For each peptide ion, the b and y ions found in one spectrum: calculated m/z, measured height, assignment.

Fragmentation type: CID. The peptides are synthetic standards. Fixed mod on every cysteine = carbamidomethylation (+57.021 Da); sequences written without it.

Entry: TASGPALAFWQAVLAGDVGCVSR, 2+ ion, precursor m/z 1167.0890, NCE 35
849.388 <100%> "y8" / 1033.510 <88%> "y10" / 920.425 <84%> "y9" / 1203.615 <41%> "y12" /
1517.753 <40%> "y14" / 677.340 <37%> "y6" / 1664.821 <37%> "y15" / 1132.578 <36%> "y11" /
1331.674 <32%> "y13" / 1735.858 <27%> "y16" / 578.271 <23%> "y5" / 1484.790 <23%> "b15" /
1300.668 <21%> "b13" / 1413.753 <15%> "b14" / 792.367 <14%> "y7" / 1002.504 <14%> "b10" /
1130.563 <13%> "b11" / 1081.047 <12%> "y21(2+)" / 1201.600 <10%> "b12" / 1755.906 <9%> "b18" /
1037.531 <8%> "y20(2+)" / 1656.838 <8%> "b17" / 816.425 <7%> "b9" / 1009.020 <6%> "y19(2+)" /
521.250 <5%> "y4" / 598.320 <5%> "b7" / 1848.943 <5%> "y17" / 669.357 <4%> "b8" /
1541.811 <4%> "b16" / 832.914 <3%> "y15(2+)" / 1972.959 <3%> "b20" / 666.340 <2%> "y13(2+)" /
960.493 <2%> "y18(2+)" / 1812.928 <2%> "b19" / 361.219 <1%> "y3" / 759.380 <1%> "y14(2+)" /
868.433 <1%> "y16(2+)" / 1116.565 <1%> "y22(2+)"

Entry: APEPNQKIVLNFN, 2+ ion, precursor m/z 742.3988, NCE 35
676.372 <100%> "b12(2+)" / 1090.625 <98%> "b10" / 977.541 <95%> "b9" / 593.833 <92%> "y10(2+)" /
1186.658 <70%> "y10" / 1204.668 <45%> "b11" / 878.473 <37%> "b8" / 280.129 <34%> "y2" /
507.256 <34%> "y4" / 637.294 <34%> "b6" / 606.325 <32%> "y5" / 298.140 <24%> "b3" /
394.172 <23%> "y3" / 706.880 <22%> "y12(2+)" / 602.838 <21%> "b11(2+)" / 719.409 <20%> "y6" /
658.354 <18%> "y11(2+)" / 765.389 <17%> "b7" / 509.235 <14%> "b5" / 545.816 <14%> "b10(2+)" /
847.504 <13%> "y7" / 975.562 <13%> "y8" / 545.306 <10%> "y9(2+)" / 489.274 <8%> "b9(2+)" /
1315.700 <8%> "y11" / 395.193 <6%> "b4" / 488.285 <5%> "y8(2+)" / 1089.605 <4%> "y9" /
383.198 <3%> "b7(2+)" / 424.255 <2%> "y7(2+)" / 439.740 <2%> "b8(2+)" / 1351.737 <1%> "b12"

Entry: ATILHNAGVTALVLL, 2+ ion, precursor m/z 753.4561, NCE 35
631.367 <100%> "b13(2+)" / 687.909 <57%> "b14(2+)" / 581.833 <53%> "b12(2+)" / 877.489 <19%> "b9" /
1162.658 <17%> "b12" / 525.291 <12%> "b11(2+)" / 629.423 <12%> "y6" / 1261.726 <12%> "b13" /
1049.574 <7%> "b11" / 978.537 <4%> "b10" / 245.186 <3%> "y2" / 721.399 <3%> "b7" /
344.254 <2%> "y3" / 457.338 <2%> "y4" / 528.376 <1%> "y5" / 778.421 <1%> "b8"

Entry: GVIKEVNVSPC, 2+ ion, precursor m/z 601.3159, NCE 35
839.499 <100%> "b8" / 363.133 <83%> "y3" / 926.531 <48%> "b9" / 276.101 <37%> "y2" /
626.387 <11%> "b6" / 576.245 <10%> "y5" / 740.430 <5%> "b7" / 179.048 <3%> "y1" /
462.202 <3%> "y4" / 523.271 <3%> "y9(2+)" / 572.805 <3%> "y10(2+)" / 512.295 <2%> "b10(2+)" /
804.356 <2%> "y7" / 932.451 <2%> "y8" / 398.276 <1%> "b4" / 463.769 <1%> "b9(2+)" /
527.319 <1%> "b5"

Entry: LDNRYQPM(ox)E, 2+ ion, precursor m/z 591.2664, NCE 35
790.384 <100%> "b6" / 392.149 <83%> "y3" / 517.740 <27%> "b8(2+)" / 662.326 <4%> "b5" /
499.262 <3%> "b4" / 295.096 <2%> "y2" / 520.207 <2%> "y4" / 953.415 <2%> "y7" /
444.222 <1%> "b7(2+)" / 477.211 <1%> "y7(2+)" / 534.724 <1%> "y8(2+)" / 683.271 <1%> "y5" /
887.437 <1%> "b7"

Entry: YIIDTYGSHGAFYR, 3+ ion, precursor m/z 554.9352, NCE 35
693.826 <100%> "y12(2+)" / 637.283 <14%> "y11(2+)" / 277.155 <9%> "b2" / 579.770 <4%> "y10(2+)" /
750.368 <3%> "y6" / 278.648 <1%> "y4(2+)" / 447.714 <1%> "y8(2+)" / 529.246 <1%> "y9(2+)"

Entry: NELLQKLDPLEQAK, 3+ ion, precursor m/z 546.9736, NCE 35
698.414 <100%> "y12(2+)" / 685.388 <35%> "y6" / 343.198 <32%> "y6(2+)" / 477.766 <31%> "b8(2+)" /
641.872 <30%> "y11(2+)" / 357.177 <15%> "b3" / 244.093 <12%> "b2" / 585.330 <12%> "y10(2+)" /
800.415 <10%> "y7" / 954.525 <10%> "b8" / 400.711 <6%> "y7(2+)" / 470.261 <6%> "b4" /
521.301 <6%> "y9(2+)" / 598.320 <5%> "b5" / 475.251 <4%> "y4" / 711.385 <4%> "b12(2+)" /
726.414 <4%> "b6" / 588.335 <3%> "y5" / 762.935 <3%> "y13(2+)" / 363.711 <2%> "b6(2+)" /
420.253 <2%> "b7(2+)" / 526.293 <2%> "b9(2+)" / 839.499 <2%> "b7" / 457.253 <1%> "y8(2+)" /
582.835 <1%> "b10(2+)" / 913.499 <1%> "y8"

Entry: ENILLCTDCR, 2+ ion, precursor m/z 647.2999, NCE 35
711.255 <100%> "y5" / 824.339 <68%> "y6" / 937.423 <36%> "y7" / 583.345 <31%> "b5" /
551.224 <27%> "y4" / 357.177 <14%> "b3" / 470.261 <13%> "b4" / 450.177 <10%> "y3" /
335.150 <9%> "y2" / 244.093 <7%> "b2" / 525.757 <6%> "y8(2+)" / 1050.507 <6%> "y8" /
743.376 <5%> "b6" / 469.215 <4%> "y7(2+)" / 959.450 <4%> "b8" / 582.779 <3%> "y9(2+)" /
844.423 <2%> "b7" / 1119.481 <1%> "b9"

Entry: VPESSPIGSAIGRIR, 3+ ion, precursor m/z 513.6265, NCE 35
671.875 <100%> "y13(2+)" / 607.354 <48%> "y12(2+)" / 720.402 <43%> "y14(2+)" / 520.322 <9%> "y10(2+)" /
563.838 <9%> "y11(2+)" / 197.128 <4%> "b2" / 415.254 <4%> "y8(2+)" / 501.326 <4%> "y4"

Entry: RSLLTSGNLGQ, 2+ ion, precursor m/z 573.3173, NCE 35
942.537 <100%> "b9" / 658.388 <96%> "b6" / 999.558 <78%> "b10" / 470.309 <60%> "b4" /
488.246 <50%> "y5" / 829.453 <43%> "b8" / 471.772 <37%> "b9(2+)" / 500.283 <36%> "b10(2+)" /
676.326 <35%> "y7" / 204.098 <32%> "y2" / 357.224 <30%> "b3" / 789.410 <30%> "y8" /
902.494 <24%> "y9" / 715.410 <20%> "b7" / 244.140 <16%> "b2" / 317.182 <16%> "y3" /
329.698 <7%> "b6(2+)" / 415.230 <6%> "b8(2+)" / 431.225 <6%> "y4" / 358.208 <4%> "b7(2+)" /
286.182 <2%> "b5(2+)"

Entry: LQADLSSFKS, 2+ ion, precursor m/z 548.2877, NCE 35
854.425 <100%> "y8" / 242.150 <25%> "b2" / 495.766 <23%> "b9(2+)" / 783.388 <16%> "y7" /
862.430 <14%> "b8" / 468.245 <9%> "y4" / 491.746 <9%> "y9(2+)" / 668.361 <9%> "y6" /
628.330 <8%> "b6" / 313.187 <7%> "b3" / 555.277 <7%> "y5" / 428.214 <5%> "b4" /
541.298 <5%> "b5" / 715.362 <5%> "b7" / 234.145 <3%> "y2" / 381.213 <3%> "y3" /
982.484 <3%> "y9" / 990.525 <1%> "b9"

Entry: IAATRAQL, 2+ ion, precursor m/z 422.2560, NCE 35
659.383 <100%> "y6" / 357.213 <41%> "b4" / 185.128 <39%> "b2" / 730.421 <18%> "y7" /
588.346 <15%> "y5" / 712.410 <10%> "b7" / 256.166 <6%> "b3" / 330.195 <6%> "y6(2+)" /
513.314 <6%> "b5" / 487.299 <5%> "y4" / 584.352 <5%> "b6" / 331.198 <4%> "y3" /
365.714 <3%> "y7(2+)" / 132.102 <2%> "y1" / 260.160 <2%> "y2"

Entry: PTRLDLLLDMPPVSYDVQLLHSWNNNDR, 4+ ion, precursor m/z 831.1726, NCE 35
718.684 <100%> "y18(3+)" / 1077.522 <59%> "y18(2+)" / 1028.995 <24%> "y17(2+)" / 519.303 <19%> "b9(2+)" /
1168.639 <16%> "b10" / 584.823 <7%> "b10(2+)" / 1200.556 <7%> "y20(2+)" / 762.364 <6%> "y19(3+)" /
809.488 <6%> "b7" / 1037.599 <6%> "b9" / 1143.042 <6%> "y19(2+)" / 930.935 <4%> "y15(2+)" /
633.350 <3%> "b11(2+)" / 887.419 <3%> "y14(2+)" / 922.572 <3%> "b8" / 405.248 <2%> "b7(2+)" /
461.790 <2%> "b8(2+)" / 583.320 <2%> "b5" / 696.404 <2%> "b6" / 731.410 <2%> "b13(2+)" /
748.374 <2%> "y12(2+)" / 774.926 <2%> "b14(2+)" / 1011.515 <2%> "b26(3+)" / 634.810 <1%> "y10(2+)" /
686.333 <1%> "y17(3+)" / 800.706 <1%> "y20(3+)" / 806.435 <1%> "b21(3+)" / 905.386 <1%> "y7" /
1257.098 <1%> "y21(2+)"

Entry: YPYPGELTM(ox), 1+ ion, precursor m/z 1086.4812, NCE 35
663.302 <100%> "y6" / 826.365 <34%> "y7" / 820.388 <26%> "b7" / 921.435 <17%> "b8" /
707.304 <15%> "b6" / 923.418 <7%> "y8" / 424.187 <2%> "b3" / 578.261 <2%> "b5" /
380.185 <1%> "y3"